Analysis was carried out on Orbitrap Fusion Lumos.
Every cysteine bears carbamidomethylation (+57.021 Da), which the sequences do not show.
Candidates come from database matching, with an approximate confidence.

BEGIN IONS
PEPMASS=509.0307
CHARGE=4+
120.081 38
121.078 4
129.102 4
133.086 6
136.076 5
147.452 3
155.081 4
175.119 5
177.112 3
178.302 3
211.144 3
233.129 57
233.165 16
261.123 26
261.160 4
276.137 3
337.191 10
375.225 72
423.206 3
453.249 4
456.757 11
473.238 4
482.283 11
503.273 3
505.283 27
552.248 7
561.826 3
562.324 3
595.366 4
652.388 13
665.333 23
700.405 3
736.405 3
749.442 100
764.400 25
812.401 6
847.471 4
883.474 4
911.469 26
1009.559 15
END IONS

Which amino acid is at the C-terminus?
Arginine [R].

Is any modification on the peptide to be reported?
Yes, it is modified: oxidation on M1.

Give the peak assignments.
y(1) (175.119); y(4) (482.283); y(5) (595.366); y(6) (652.388); y(7) (749.442); y(7)++ (375.225); y(8)++ (456.757); y(9) (1009.559); y(9)++ (505.283); y(9)+++ (337.191); y(10)++ (561.826); b(2) (276.137); b(3) (423.206); b(4) (552.248); b(5) (665.333); b(6) (764.400); b(7) (911.469); b(6)-CH4SO (700.405); b(7)-CH4SO (847.471); a(6) (736.405); a(7) (883.474); int(PG) (155.081); int(IP) (211.144); int(PY-CO) (233.129); int(FI-CO) (233.165); int(PY) (261.123); int(FI) (261.160); imm(F) (120.081); imm(Y) (136.076); y(10)++ 13C (562.324)

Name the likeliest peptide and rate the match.
M(+15.99)KFELVFIPYPGIGHLR
Assignment confidence: very strong, 99%

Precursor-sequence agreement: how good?
That is an error of -1.5 ppm, since the calculated m/z is 509.0315.